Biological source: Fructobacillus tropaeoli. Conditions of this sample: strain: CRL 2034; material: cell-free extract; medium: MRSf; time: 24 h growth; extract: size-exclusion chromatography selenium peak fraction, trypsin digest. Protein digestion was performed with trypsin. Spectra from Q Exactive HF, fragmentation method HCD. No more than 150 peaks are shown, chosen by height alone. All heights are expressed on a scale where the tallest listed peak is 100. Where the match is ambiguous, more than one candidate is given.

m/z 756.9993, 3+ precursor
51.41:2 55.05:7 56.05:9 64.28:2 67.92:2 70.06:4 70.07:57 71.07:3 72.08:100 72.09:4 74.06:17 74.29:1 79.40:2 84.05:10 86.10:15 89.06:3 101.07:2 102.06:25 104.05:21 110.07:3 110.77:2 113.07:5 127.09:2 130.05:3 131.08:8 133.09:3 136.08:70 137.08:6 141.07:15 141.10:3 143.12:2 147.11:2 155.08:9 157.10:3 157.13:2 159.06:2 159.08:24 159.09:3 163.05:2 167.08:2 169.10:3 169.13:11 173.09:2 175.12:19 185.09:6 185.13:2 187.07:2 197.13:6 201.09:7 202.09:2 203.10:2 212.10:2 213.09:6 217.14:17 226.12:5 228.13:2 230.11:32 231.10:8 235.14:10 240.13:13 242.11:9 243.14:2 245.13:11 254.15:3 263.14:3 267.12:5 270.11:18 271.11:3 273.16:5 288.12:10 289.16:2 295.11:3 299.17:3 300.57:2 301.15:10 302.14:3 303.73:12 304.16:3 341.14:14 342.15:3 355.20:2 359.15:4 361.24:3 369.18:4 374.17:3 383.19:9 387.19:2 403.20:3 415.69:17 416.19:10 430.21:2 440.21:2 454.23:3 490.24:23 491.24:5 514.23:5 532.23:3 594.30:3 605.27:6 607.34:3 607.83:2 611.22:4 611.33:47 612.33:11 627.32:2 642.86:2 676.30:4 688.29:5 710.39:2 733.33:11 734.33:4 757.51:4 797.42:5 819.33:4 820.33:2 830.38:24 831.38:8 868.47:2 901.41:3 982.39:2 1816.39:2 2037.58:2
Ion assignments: y1 (175.12), y2 (304.16), y3 (490.24), y4 (605.27), y5 (676.30), y6 (733.33), y7 (830.38), y7²⁺ (415.69), y8 (901.41), b2 (159.08), b4 (430.21), b6 (688.29), b7 (819.33), b8 (982.39), b2-H2O (141.07), b9-H2O²⁺ (532.23), a2 (131.08), int PG-CO (127.09), int AP-CO (141.10), int PG (155.08), int VG (157.10), int AP (169.10), int EA-CO (173.09), int AD (187.07), int EA (201.09), int TE-CO (203.10), int TE-H2O (213.09), int APG (226.12), int TE (231.10), int YV-CO (235.14), int YV (263.14), int MY-CO (267.12), int GTE-H2O (270.11), int GTE (288.12), int MY (295.11), int TEA (302.14), int PGAD (341.14), int GTEA (359.15), int VGTE (387.19), Imm-P (70.07), Imm-V (72.08), Imm-T (74.06), Imm-E-H2O (84.05), Imm-E (102.06), Imm-M (104.05), Imm-Y (136.08), Imm-W (159.09), Imm-P 13C (71.07), Imm-Y 13C (137.08), int EA 13C (202.09), int GTE-H2O 13C (271.11), int PGAD 13C (342.15), y7²⁺ 13C (416.19), y3 13C (491.24), y6 13C (734.33), b7 13C (820.33), y7 13C (831.38)
Sequences that fit:
  GTDREEMYVGTEAPGADWER: secure
Mods: none
Molecular formula: C95H141N27O36S
Monoisotopic mass: 2267.9753 Da
Error: +0.3 ppm
Protein's organism: Fructobacillus tropaeoli
Measured neutral mass: 2267.976 Da
Probably co-isolated: MLEGTIASVPPQGGR, 2+, precursor 756.90. Ions: b2 (245.13), y3 (289.16), b3 (374.17), y6 (611.33), y7 (710.39), y9 (868.47)